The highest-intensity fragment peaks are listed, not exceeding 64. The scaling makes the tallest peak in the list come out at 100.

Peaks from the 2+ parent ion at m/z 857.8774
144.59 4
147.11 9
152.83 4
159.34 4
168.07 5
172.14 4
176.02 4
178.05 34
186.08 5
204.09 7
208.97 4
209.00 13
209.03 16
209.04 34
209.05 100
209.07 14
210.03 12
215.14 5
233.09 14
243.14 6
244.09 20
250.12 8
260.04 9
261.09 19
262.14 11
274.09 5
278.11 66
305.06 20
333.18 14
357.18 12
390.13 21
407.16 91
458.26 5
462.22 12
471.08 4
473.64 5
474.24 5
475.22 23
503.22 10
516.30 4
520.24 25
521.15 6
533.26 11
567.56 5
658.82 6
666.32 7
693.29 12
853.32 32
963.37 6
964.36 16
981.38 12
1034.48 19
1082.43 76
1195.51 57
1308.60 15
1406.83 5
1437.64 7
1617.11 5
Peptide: YNEILTQC[+57.0215]C[+57.0215]AEADK - confident, 99%
PTMs: carbamidomethylation on C8 and carbamidomethylation on C9; Formula: C70H111N19O27S2; Calculated monoisotopic mass: 1713.7338 Da; Precursor mass error: +3.7 ppm; Matched intensity: 59%; Species: Mus musculus; Precursor neutral mass: 1713.740 Da; Specificity: one end was not made by the enzyme; Residues whose order the peaks leave open: Y1-N2
Matched peaks:
- 147.11: y1
- 262.14: y2
- 333.18: y3
- 462.22: y4
- 533.26: y5
- 693.29: y6
- 853.32: y7
- 981.38: y8
- 1082.43: y9
- 1195.51: y10
- 1308.60: y11
- 1437.64: y12
- 278.11: b2
- 407.16: b3
- 520.24: b4
- 963.37: y8-H2O
- 964.36: y8-NH3
- 261.09: b2-NH3
- 390.13: b3-NH3
- 503.22: b4-NH3
- 250.12: a2
- 215.14: int LT
- 243.14: int EI
- 244.09: int NE
- 357.18: int NEI
- 521.15: int C[+57.0215]C[+57.0215]AE

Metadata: The sample was prepared from Mus musculus. Recorded for this sample: material: cerebrospinal fluid. The protease here was trypsin. MS2 spectra: HCD, acquired on Q Exactive HF.